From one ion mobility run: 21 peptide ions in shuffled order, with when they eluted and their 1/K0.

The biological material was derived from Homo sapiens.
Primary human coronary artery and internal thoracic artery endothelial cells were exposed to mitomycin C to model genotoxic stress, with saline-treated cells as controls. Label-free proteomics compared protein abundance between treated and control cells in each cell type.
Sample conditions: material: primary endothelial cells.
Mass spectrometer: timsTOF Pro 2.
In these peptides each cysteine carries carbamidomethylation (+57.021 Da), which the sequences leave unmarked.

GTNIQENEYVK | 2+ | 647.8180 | 13.7 min | 0.951
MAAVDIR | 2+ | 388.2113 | 21.4 min | 0.775
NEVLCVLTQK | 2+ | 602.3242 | 32.4 min | 0.934
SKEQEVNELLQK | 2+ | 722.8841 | 18.5 min | 0.988
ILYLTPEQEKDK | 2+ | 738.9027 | 22.5 min | 1.034
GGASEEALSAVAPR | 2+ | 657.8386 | 22.8 min | 1.010
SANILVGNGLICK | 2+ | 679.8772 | 37.8 min | 0.977
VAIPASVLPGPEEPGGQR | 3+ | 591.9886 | 39.6 min | 0.896
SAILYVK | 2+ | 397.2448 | 21.5 min | 0.763
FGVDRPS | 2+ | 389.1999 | 12.2 min | 0.726
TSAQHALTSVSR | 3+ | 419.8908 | 9.9 min | 0.744
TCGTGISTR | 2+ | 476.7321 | 7.6 min | 0.831
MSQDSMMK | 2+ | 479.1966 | 10.0 min | 0.839
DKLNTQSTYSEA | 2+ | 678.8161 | 11.3 min | 0.965
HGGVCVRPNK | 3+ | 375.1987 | 6.0 min | 0.748
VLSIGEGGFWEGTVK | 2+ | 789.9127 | 49.0 min | 1.039
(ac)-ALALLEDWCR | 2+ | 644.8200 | 63.5 min | 0.962
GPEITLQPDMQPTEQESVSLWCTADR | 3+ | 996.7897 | 52.2 min | 1.064
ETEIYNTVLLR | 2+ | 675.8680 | 39.2 min | 0.980
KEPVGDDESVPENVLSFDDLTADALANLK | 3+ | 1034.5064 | 60.8 min | 1.061
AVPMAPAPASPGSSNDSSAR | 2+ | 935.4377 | 18.1 min | 1.105